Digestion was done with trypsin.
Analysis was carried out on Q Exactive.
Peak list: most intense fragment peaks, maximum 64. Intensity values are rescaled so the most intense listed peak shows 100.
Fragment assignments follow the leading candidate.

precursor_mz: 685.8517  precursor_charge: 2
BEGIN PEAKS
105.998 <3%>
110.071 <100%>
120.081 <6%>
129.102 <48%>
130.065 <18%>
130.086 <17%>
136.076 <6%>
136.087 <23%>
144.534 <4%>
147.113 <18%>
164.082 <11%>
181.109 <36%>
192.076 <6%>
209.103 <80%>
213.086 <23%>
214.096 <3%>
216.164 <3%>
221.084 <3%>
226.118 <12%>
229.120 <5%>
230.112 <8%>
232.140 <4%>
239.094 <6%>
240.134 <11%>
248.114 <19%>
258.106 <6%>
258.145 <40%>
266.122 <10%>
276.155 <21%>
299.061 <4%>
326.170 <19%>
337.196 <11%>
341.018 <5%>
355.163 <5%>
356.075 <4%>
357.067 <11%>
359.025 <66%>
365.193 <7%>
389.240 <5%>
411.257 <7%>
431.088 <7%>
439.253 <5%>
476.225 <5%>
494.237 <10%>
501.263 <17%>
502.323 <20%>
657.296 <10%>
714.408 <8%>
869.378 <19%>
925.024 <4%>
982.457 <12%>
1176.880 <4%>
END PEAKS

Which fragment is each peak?
110.071 [imm(H)] | 129.102 [y1-H2O] | 130.086 [y1-NH3] | 136.076 [imm(Y)] | 147.113 [y1] | 181.109 [a2] | 209.103 [b2] | 213.086 [internal-PD] | 229.120 [internal-VE] | 248.114 [b3-H2O] | 258.145 [y2-H2O] | 266.122 [b3] | 276.155 [y2] | 326.170 [internal-PDL] | 337.196 [a4] | 365.193 [b4] | 389.240 [y3] | 439.253 [internal-PDLI] | 476.225 [b5-H2O] | 494.237 [b5] | 502.323 [y4] | 657.296 [b6] | 714.408 [y6] | 869.378 [b8] | 982.457 [b9]

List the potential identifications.
HAGVEYPDLIEK - 0.99

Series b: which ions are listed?
b2, b3, b4, b5, b6, b8 and b9.

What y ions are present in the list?
y1, y2, y3, y4 and y6.

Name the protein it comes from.
D-alanine--D-alanine ligase (ddl, A0A0B6ABZ2), residues 330 to 341.

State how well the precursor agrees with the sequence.
From the calculated m/z, 685.8512, an error of +0.8 ppm follows.